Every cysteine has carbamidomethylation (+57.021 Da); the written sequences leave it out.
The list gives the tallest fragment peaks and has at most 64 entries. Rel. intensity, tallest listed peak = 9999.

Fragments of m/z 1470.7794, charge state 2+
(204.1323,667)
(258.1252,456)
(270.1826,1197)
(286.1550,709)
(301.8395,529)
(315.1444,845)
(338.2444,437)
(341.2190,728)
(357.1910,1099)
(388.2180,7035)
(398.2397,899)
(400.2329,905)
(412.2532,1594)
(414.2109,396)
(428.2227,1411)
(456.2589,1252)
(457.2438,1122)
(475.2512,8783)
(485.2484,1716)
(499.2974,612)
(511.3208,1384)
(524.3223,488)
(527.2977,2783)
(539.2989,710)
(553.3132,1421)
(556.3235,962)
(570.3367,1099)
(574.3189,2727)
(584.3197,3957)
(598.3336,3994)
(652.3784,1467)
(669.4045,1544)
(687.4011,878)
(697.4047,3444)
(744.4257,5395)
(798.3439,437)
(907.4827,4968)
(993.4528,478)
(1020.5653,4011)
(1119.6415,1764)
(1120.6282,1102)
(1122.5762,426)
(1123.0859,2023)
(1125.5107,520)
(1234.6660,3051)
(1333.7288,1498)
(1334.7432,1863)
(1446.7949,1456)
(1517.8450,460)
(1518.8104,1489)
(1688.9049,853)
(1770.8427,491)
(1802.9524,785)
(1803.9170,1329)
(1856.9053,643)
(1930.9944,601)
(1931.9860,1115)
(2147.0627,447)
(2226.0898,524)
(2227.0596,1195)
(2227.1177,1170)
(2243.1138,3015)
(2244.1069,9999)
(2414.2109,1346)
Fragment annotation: 204.1323 y2+, 258.1252 internal-WA, 270.1826 b3+, 286.1550 internal-VW, 315.1444 internal-WAG, 357.1910 internal-VWA, 388.2180 y4+, 398.2397 internal-NALV, 414.2109 internal-VWAG, 456.2589 b4+, 457.2438 y5-H2O+, 475.2512 y5+, 499.2974 a5+, 527.2977 b5+, 556.3235 a6+, 574.3189 y6+, 584.3197 b6+, 669.4045 y7-H2O+, 687.4011 y7+, 697.4047 b7+, 744.4257 y8+, 907.4827 y9+, 1020.5653 y10+, 1119.6415 y11+, 1122.5762 y22++, 1234.6660 y12+, 1333.7288 y13+, 1334.7432 y13+ isotope, 1446.7949 y14+, 1517.8450 y15+, 1688.9049 y17+, 1802.9524 y18+, 1803.9170 b18-H2O+, 1931.9860 y19+, 2147.0627 y21+, 2227.1177 y22-NH3+, 2244.1069 y22+, 2414.2109 y24+
Top hit: AVVWAGLPSQENGNALVDVLYGLVSPSGK
Confidence in the match: 99%
Modifications: none
Elemental formula: C133H210N34O41
Calculated monoisotopic mass: 2939.5393 Da
Error: +1.7 ppm
Share of listed intensity explained: 73%
Bonds covered: 22 of 28
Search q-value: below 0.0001
From protein: Beta-glucosidase cel3A (SMACR_05638, A0A8S8ZIP8)
Location: 521-549
Protein's organism: Sordaria macrospora
Observed mass: 2939.544 Da
Order not fixed by the main ion series: A1-V3, S9-Q10, G13-N14, P26-S27, G28-K29

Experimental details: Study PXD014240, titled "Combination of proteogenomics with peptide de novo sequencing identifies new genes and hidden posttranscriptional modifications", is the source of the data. The sample material stems from Sordaria macrospora. Experimental condition: strain: R19027 (wild type); genotype: wild type; genome: PRJNA391581; material: mycelium; time: 7 days; medium: BMM liquid medium; method: trypsin digestion, pH 8. The peptides come from proteins digested with trypsin.